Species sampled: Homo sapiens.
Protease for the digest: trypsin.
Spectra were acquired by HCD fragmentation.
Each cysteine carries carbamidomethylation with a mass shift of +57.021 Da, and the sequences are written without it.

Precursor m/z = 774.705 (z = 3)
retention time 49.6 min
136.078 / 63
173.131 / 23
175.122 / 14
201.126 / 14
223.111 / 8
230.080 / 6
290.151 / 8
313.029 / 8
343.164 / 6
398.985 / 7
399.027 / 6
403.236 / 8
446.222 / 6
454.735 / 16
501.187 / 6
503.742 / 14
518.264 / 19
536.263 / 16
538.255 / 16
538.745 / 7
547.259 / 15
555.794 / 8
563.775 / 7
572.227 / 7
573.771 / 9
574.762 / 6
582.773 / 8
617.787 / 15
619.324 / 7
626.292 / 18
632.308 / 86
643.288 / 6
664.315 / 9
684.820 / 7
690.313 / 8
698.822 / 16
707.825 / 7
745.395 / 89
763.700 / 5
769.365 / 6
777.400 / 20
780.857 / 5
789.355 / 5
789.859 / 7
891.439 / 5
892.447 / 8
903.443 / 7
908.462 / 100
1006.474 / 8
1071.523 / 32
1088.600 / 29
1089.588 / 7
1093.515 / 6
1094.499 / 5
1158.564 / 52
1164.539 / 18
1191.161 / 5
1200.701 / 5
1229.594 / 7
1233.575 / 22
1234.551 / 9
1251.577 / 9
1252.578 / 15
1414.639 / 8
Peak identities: y1+ +R 175.122; y2+ +D 290.151; y3+ +L 403.236; y4+ +D 518.264; y5+ +N 632.308; y6+ +L 745.395; y7+ +Y 908.462; y7++ 454.735; y8+ +Y 1071.523; y8++ 536.263; y7-NH3+ 891.439; y7-NH3++ 446.222; b10-NH3++ 617.787; b12-NH3++ 780.857; internal-LS-CO 173.131; internal-LS 201.126; internal-ND 230.080; internal-LND 343.164; immonium Y 136.078
Plausible peptides:
#1 (carb)-REYQLSDSTKYYLNDLDR 75%
#2 REYQLSDSTK(carb)YYLNDLDR 15%
Positional isomers that this scan does not fully resolve.
Taxon: Homo sapiens
Precursor neutral mass: 2321.093 Da